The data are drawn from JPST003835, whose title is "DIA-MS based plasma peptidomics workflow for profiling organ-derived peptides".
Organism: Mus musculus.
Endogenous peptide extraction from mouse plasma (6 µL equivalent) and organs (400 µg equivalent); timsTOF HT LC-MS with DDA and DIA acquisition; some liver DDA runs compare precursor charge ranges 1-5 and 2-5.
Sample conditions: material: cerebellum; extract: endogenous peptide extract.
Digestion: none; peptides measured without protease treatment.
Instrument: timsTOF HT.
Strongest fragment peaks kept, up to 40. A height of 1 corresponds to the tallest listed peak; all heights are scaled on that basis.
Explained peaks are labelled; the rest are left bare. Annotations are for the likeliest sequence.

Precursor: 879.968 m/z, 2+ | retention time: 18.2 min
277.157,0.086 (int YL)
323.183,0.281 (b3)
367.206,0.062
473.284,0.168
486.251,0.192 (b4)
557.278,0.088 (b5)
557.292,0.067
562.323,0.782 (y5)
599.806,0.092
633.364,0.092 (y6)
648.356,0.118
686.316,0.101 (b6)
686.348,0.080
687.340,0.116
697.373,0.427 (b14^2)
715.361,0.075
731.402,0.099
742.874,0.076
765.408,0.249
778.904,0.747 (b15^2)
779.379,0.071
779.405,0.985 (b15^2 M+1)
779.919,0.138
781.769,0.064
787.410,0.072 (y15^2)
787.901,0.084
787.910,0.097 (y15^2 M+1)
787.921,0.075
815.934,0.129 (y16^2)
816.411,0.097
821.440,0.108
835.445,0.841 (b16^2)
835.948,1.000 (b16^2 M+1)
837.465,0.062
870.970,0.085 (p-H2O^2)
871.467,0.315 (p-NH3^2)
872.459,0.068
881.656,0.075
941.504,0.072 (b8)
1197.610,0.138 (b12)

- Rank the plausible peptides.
  KGHYAERVGAGAPVYLA
Probability: 99%